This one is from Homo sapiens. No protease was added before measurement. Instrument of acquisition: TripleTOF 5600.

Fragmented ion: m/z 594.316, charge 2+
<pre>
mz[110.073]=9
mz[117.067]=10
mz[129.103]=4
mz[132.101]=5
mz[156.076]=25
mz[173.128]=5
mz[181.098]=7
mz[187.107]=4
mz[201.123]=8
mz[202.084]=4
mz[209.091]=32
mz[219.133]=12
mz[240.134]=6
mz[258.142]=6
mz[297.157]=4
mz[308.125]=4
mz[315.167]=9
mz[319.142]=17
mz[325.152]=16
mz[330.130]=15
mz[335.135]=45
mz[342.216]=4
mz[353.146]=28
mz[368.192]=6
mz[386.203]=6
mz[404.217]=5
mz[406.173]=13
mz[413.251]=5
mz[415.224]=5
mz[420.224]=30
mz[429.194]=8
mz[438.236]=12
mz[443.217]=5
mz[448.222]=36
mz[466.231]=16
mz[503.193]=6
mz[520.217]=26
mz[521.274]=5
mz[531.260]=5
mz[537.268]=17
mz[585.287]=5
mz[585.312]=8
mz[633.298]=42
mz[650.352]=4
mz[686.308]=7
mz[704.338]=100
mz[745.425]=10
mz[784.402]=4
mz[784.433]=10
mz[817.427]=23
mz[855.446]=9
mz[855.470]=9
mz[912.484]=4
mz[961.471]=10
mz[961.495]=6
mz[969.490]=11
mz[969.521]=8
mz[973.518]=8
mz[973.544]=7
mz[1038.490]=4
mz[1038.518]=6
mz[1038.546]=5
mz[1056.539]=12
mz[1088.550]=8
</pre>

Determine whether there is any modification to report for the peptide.
No.

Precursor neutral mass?
With 1.00728 as the proton mass, (m/z − 1.00728) × 2 = 1186.617 Da.

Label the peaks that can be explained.
132.101 y(1), 219.133 y(2), 404.217 y(5), 745.425 y(9), 973.544 y(11), 1088.550 y(12), 330.130 b(3), 443.217 b(4), 784.433 b(8), 855.446 b(9), 912.484 b(10), 969.490 b(11), 1056.539 b(12), 201.123 y(2)-H2O, 258.142 y(3)-H2O, 315.167 y(4)-H2O, 386.203 y(5)-H2O, 448.222 b(10)-NH3^2, 1038.518 b(12)-H2O, 187.107 a(2), 415.224 a(4), 585.312 precursor-H2O^2, 202.084 internal GGS, 342.216 internal KGGV

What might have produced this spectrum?
VDDLKGGVAGGSI
ID confidence: confident, 99%

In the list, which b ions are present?
b3, b4, b8, b9, b10, b11 and b12.

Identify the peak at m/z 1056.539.
At m/z 1056.539 the ion is b(12), which denotes the first 12 residues (VDDLKGGVAGGS), charge 1+.

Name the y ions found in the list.
y1, y2, y5, y9, y11 and y12.

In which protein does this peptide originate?
Eukaryotic translation initiation factor 2 subunit 3B (EIF2S3B, Q2VIR3), residues 271 to 283; the same sequence is also encoded elsewhere (other genes: 1).